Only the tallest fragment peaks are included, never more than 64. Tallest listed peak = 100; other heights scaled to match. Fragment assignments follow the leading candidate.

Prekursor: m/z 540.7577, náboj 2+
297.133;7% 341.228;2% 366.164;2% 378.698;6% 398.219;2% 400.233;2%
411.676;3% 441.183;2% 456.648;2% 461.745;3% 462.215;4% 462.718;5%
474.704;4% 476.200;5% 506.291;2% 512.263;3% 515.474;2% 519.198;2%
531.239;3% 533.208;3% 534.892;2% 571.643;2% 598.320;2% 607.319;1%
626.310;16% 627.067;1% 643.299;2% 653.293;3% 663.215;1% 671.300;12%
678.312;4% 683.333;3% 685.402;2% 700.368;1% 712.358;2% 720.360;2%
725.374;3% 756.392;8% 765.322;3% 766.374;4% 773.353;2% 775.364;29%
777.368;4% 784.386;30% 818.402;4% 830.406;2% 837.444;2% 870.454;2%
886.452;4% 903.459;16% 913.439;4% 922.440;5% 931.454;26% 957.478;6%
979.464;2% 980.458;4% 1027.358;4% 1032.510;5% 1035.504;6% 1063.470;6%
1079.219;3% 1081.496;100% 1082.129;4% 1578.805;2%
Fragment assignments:
* 297.133 = y2
* 678.312 = y5
* 775.364 = y6
* 922.440 = y7
* 979.464 = y8
* 671.300 = b6
* 784.386 = b7
* 931.454 = b8
* 653.293 = b6-H2O
* 766.374 = b7-H2O
* 913.439 = b8-H2O
* 643.299 = a6
* 756.392 = a7
* 903.459 = a8
* 366.164 = PHM internal
* 626.310 = PHMLF internal
Best candidate: TGFPHMLFM 99%
PTMs: none
Molecular formula: C51H73N11O11S2
Calculated monoisotopic mass: 1079.4932 Da
Mass error: +7.0 ppm
Explained intensity: 41%
Backbone bonds with an ion: 7 of 8
From protein: Casein kinase II subunit beta (CSNK2B, P67870)
Location: 161-169
Protein's organism: Homo sapiens
Measured neutral mass: 1079.501 Da
Stretches of unproven order: H5-M6

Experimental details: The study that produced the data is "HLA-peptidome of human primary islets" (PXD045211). The origin of the sample is Homo sapiens. Sample conditions: material: pancreatic islets; clinical group: non-diabetic donor; treatment: none (untreated); extract: HLA class I-bound peptides (W6/32 immunoprecipitation). These are peptides measured without any protease digest. Mass spectrometer used: timsTOF SCP.